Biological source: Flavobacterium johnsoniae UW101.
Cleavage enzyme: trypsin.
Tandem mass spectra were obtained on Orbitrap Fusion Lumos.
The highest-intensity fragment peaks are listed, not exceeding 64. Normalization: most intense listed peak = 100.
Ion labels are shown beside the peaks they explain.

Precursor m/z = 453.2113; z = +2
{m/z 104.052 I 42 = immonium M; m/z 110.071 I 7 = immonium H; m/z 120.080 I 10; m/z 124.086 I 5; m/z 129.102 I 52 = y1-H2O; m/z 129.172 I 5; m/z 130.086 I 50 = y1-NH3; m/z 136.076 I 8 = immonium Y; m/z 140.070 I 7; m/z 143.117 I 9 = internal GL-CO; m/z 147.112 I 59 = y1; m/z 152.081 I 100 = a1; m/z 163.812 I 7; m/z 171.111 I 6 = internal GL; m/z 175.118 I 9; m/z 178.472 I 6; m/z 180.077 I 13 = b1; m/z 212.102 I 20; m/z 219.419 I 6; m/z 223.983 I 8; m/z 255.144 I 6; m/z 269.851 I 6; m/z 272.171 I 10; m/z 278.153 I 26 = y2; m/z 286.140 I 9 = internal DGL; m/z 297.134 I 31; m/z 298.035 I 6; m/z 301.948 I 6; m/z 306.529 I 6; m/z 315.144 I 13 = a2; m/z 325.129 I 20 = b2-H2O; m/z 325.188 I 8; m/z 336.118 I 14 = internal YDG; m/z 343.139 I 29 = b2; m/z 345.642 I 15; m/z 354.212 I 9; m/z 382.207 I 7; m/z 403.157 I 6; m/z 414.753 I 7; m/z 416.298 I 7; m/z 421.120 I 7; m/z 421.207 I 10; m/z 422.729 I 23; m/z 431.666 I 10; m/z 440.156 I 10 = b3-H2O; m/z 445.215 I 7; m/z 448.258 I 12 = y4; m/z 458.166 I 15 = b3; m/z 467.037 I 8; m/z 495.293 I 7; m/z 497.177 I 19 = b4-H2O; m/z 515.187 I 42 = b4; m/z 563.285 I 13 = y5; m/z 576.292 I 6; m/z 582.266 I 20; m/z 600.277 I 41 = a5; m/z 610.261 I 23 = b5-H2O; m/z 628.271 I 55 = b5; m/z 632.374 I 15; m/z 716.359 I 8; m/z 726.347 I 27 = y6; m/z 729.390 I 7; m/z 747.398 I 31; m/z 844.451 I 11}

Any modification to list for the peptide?
Yes. Reportable: acetylation on the N-terminus.

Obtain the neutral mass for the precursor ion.
904.408 Da, calculated as (m/z − 1.00728) × 2.

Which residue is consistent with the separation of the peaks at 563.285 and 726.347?
It works out to 163.062, which fits tyrosine (Y) (residue mass 163.063).

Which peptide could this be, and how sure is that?
(ac)-HYDGLMK (confidence 90%)

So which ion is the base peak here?
m/z 152.081 is identified as a1, representing the first residue (H), charge 1+, minus CO.

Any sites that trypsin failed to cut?
There are none.

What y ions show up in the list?
y1, y2, y4, y5 and y6.

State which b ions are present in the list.
b1, b2, b3, b4 and b5.